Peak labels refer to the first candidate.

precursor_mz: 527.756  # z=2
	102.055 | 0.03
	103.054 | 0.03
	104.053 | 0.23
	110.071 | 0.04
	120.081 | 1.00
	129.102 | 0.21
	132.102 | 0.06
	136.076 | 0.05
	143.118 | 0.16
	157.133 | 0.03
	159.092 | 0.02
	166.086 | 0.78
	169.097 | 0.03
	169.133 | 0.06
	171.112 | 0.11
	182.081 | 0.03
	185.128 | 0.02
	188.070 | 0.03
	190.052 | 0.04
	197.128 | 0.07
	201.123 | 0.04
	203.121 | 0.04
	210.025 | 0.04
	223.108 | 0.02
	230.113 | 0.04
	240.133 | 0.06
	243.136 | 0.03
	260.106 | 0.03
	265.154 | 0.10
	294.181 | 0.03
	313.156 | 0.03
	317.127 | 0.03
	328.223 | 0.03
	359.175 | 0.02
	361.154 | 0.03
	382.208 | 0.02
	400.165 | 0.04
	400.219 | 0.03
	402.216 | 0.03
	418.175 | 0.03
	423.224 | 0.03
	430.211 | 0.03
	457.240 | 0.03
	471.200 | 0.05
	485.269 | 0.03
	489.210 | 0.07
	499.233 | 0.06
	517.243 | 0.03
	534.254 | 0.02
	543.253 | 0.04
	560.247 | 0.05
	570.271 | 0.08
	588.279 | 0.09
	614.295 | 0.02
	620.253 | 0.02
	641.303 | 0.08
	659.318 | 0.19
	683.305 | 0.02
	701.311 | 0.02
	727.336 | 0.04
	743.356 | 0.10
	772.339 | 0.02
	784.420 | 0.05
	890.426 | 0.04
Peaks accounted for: 166.086 (y1), 265.154 (y2), 171.112 (b2), 359.175 (b4), 430.211 (b5), 517.243 (b6), 588.279 (b7), 659.318 (b8), 499.233 (b6-18), 570.271 (b7-18), 641.303 (b8-18), 772.339 (b9-18), 143.118 (a2), 402.216 (a5), 230.113 (internal ASA), 260.106 (internal MGA), 361.154 (internal SAAM), 104.053 (imm. M), 120.081 (imm. F)
Candidate peptides:
#1 AVMGASAAMVF	99%
Modifications: none
Calculated monoisotopic mass: 1053.4987 Da
Share of listed intensity explained: 62%
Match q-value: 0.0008
Precursor neutral mass: 1053.497 Da
Order taken from the database: A1-V2, M3-G4

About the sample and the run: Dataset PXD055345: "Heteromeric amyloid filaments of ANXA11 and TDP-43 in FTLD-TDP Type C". Sample species: Homo sapiens. Sample details: material: prefrontal cortex, sarkosyl-insoluble filament extract; clinical group: FTLD-TDP type C; extract: sarkosyl-insoluble, chymotrypsin digest; fraction: 2. Protease: chymotrypsin. Instrument: Q Exactive Plus, HCD.